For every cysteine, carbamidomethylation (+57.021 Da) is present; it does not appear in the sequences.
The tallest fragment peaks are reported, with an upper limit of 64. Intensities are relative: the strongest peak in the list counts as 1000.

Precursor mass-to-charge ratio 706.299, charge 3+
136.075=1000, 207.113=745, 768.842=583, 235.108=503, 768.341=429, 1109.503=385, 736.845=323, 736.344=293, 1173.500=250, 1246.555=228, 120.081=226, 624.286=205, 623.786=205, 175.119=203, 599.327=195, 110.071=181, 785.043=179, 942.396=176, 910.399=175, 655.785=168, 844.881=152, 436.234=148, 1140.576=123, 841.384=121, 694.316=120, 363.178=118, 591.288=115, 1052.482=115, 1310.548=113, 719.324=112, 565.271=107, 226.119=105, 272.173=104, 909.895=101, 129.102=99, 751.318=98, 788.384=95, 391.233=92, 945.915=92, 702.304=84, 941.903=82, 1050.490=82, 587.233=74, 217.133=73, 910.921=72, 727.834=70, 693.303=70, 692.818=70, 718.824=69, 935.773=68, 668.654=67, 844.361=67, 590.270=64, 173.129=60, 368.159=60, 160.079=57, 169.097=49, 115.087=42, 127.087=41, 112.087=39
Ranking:
1) YAMTDPQHGM[+15.9949]QFEEFNR: 0.99
Formula: C91H129N25O30S2
Matched intensity: 72%
Bond coverage: 9 of 16
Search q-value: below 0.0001
Taxon: Toxoplasma gondii
Residues whose order the peaks leave open: Y1-A2, M3-D5, P6-Q7, G9-Q11, F15-N16
Explained peaks: 136.08 [imm Y], 207.11 [a2], 768.84 [y12++ M+1], 235.11 [b2], 768.34 [y12++], 1109.50 [y9-CH4SO], 736.85 [y12-CH4SO++ M+1], 736.34 [y12-CH4SO++], 1173.50 [y9], 1246.56 [y10-CH4SO], 120.08 [imm F], 624.29 [y10-CH4SO++ M+1], 623.79 [y10-CH4SO++], 175.12 [y1], 110.07 [imm H], 910.40 [y15-CH4SO++ M+1], 655.79 [y10++], 436.23 [y3], 841.38 [y6], 694.32 [y5], 363.18 [int(PQH)], 1052.48 [y8-CH4SO], 1310.55 [y10], 565.27 [y4], 226.12 [int(PQ)], 909.90 [y15-CH4SO++], 941.90 [y15++], 112.09 [imm R-NH3]

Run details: Species of origin: Toxoplasma gondii ME49. Enzyme: trypsin. The measurements were made on Orbitrap Eclipse.